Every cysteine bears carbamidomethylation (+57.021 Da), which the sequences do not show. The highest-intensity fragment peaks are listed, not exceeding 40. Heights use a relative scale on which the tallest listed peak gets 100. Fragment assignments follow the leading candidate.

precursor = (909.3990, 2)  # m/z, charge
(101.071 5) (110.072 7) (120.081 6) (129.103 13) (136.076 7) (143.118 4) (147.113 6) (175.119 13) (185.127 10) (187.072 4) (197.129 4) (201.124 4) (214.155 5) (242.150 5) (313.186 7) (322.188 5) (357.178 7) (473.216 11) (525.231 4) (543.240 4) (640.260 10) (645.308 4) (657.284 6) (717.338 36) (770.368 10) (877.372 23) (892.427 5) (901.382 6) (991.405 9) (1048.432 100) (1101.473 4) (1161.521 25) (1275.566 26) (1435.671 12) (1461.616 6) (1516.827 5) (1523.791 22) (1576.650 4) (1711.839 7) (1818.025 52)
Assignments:
101.071 → a2
120.081 → immonium F
185.127 → y1
187.072 → int. GE
214.155 → a3
242.150 → b3
313.186 → y2
357.178 → b4
473.216 → y3
525.231 → b6-H2O
543.240 → b6
640.260 → b7-NH3
657.284 → b7
717.338 → y5
770.368 → b8
877.372 → y6
991.405 → y7
1048.432 → y8
1101.473 → b11
1161.521 → y9
1275.566 → y10
1461.616 → y12
1576.650 → y13
Peptide matches:
1. AGLDGENIGNCPFCQR(+10) | near certain, 99%
Precursor mass error: -1.4 ppm
Share of listed intensity explained: 65%
Backbone bonds with an ion: 11 of 15
Observed mass: 1816.783 Da

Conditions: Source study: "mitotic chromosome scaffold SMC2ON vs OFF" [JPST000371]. Origin (species): Gallus gallus. The study compares the protein composition of mitotic chromosome scaffolds from chicken cells with the condensin subunit SMC2 switched on or off. It uses SILAC labelling so that both conditions are mixed and quantified within the same runs. Recorded for this sample: material: mitotic chromosome scaffold; silac mix: SMC2 on versus SMC2 off. The peptides come from proteins digested with trypsin. Instrument for these spectra: LTQ Orbitrap Velos.